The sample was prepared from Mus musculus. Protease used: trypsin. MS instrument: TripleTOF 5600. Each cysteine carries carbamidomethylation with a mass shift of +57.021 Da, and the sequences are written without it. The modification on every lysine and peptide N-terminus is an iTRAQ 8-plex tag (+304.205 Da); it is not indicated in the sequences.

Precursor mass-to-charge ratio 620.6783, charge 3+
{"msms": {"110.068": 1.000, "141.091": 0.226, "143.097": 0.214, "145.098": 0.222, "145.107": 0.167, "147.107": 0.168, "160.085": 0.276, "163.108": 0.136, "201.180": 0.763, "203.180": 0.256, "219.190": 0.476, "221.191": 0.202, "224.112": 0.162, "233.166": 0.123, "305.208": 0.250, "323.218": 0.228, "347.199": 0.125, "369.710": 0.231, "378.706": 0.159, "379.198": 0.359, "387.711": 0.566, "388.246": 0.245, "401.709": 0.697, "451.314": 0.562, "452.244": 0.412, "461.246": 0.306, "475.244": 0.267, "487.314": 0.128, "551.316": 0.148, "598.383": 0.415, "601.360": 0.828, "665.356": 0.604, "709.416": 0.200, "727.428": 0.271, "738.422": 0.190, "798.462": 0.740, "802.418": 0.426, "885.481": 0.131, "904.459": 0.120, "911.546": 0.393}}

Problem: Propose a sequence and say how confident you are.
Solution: M(ox)VNHFIAEFK
Match confidence: 99%

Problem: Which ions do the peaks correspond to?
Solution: 110.068 -> imm(H); 305.208 -> tag ion; 401.709 -> b4(2+); 451.314 -> y1; 452.244 -> b1; 475.244 -> b5(2+); 487.314 -> b2-64; 551.316 -> b2; 598.383 -> y2; 601.360 -> b3-64; 665.356 -> b3; 709.416 -> y3-18; 727.428 -> y3; 798.462 -> y4; 802.418 -> b4; 885.481 -> b5-64; 911.546 -> y5